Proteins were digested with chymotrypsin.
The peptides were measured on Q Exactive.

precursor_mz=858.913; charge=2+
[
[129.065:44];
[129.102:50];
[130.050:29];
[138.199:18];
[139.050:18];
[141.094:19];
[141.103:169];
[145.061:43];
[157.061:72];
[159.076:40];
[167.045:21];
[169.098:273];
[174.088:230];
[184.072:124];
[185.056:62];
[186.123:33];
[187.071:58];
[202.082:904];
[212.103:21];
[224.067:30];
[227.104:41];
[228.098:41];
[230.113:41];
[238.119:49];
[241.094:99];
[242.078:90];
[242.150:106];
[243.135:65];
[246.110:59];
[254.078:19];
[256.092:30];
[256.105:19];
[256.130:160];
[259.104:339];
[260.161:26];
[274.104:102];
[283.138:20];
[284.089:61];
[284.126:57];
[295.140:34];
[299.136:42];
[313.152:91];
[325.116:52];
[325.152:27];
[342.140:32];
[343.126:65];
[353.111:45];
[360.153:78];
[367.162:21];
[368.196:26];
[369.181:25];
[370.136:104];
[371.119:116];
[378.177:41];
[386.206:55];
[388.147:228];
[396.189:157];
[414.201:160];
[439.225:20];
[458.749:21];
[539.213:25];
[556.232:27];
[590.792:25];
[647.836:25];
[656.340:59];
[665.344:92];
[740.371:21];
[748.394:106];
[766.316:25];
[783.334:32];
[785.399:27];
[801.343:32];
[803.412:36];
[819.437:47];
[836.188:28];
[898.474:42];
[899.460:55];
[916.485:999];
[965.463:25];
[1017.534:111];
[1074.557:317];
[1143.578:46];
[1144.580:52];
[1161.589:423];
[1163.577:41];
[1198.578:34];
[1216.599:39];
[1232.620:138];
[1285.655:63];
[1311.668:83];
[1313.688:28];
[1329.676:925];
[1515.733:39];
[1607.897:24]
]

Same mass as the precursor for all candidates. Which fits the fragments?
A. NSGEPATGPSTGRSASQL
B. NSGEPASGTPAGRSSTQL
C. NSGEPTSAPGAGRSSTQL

B, NSGEPASGTPAGRSSTQL. In terms of matched b and y ions, the counts are 11 for A, 17 for B and 10 for C.

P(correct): 99%
Ion assignments: 129.07 -> internal-AG; 141.10 -> internal-PA-CO; 145.06 -> internal-SG; 159.08 -> internal-AS; 169.10 -> internal-PA; 174.09 -> a2; 184.07 -> b2-H2O; 185.06 -> b2-NH3; 187.07 -> internal-GE; 202.08 -> b2; 212.10 -> internal-TQ-H2O; 227.10 -> internal-EP; 228.10 -> internal-SGT-H2O; 230.11 -> internal-TQ; 238.12 -> internal-PAS-H2O; 241.09 -> b3-H2O; 242.08 -> b3-NH3; 242.15 -> y2-H2O; 243.14 -> y2-NH3; 246.11 -> internal-SGT; 256.09 -> internal-SGE-H2O; 256.13 -> internal-PAS; 259.10 -> b3; 260.16 -> y2; 274.10 -> internal-SGE; 284.13 -> internal-GEP; 313.15 -> internal-PASG; 360.15 -> a4; 370.14 -> b4-H2O; 371.12 -> b4-NH3; 388.15 -> b4; 414.20 -> internal-PASGT; 458.75 -> y9²⁺; 539.21 -> b6-NH3; 556.23 -> b6; 656.34 -> y14-H2O²⁺; 665.34 -> y14²⁺; 748.39 -> y7; 783.33 -> b9-H2O; 801.34 -> b9; 819.44 -> y8; 898.47 -> y9-H2O; 899.46 -> y9-NH3; 916.49 -> y9; 1017.53 -> y10; 1074.56 -> y11; 1143.58 -> y12-H2O; 1144.58 -> y12-H2O isotope; 1161.59 -> y12; 1232.62 -> y13; 1311.67 -> y14-H2O; 1329.68 -> y14; 1515.73 -> y16